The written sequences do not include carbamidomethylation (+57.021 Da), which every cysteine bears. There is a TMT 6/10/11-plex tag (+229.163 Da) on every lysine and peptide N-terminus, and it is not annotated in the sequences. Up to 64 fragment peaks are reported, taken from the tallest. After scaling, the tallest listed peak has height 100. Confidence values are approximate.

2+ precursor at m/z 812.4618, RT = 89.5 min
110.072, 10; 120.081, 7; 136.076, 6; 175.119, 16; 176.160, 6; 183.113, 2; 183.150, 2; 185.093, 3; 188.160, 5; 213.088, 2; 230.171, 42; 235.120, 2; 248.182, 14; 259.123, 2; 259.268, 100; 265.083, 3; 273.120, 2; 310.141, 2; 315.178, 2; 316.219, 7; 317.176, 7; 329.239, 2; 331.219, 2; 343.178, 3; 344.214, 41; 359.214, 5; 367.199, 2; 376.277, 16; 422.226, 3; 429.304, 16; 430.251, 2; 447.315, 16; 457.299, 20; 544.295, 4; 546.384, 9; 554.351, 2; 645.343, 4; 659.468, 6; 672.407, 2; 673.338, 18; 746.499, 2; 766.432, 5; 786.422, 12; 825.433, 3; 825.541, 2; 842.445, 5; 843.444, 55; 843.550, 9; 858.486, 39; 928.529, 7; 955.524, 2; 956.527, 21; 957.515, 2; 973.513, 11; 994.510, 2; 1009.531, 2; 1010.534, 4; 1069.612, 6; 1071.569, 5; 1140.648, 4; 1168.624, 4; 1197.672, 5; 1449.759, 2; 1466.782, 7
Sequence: NLPPN(deam)WGVLLDR (confidence 0.99)
Monoisotopic mass: 1622.8983 Da | Error: +6.6 ppm | Matched intensity: 33% | From protein: Putative sporulation hydrolase CotR (cotR, O06996) | Species: Bacillus subtilis | Measured neutral mass: 1622.909 Da | Order not shown by the fragments: V8-D11
Assigned peaks:
ion	m/z
y1	175.119
cleaved tag	230.171
y2-NH3	273.120
internal PPN(deam)	310.141
a1	316.219
internal WGV	343.178
b1	344.214
a2	429.304
b2	457.299
b3	554.351
y6	672.407
b5	766.432
y7	858.486
y8	973.513
b7	1009.531

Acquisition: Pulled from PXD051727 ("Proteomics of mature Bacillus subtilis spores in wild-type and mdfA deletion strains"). Biological source: Bacillus subtilis PY79. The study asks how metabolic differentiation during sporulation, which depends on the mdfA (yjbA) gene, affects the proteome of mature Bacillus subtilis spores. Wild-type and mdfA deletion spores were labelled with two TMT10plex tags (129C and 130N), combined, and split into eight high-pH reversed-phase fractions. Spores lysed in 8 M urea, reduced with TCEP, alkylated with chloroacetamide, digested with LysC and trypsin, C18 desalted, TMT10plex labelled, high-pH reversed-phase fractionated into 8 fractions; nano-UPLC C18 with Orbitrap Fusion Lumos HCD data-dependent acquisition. Conditions of this sample: strain: PY79; material: mature spores; extract: high pH reversed-phase peptide fraction; fraction: 5. Digest: trypsin.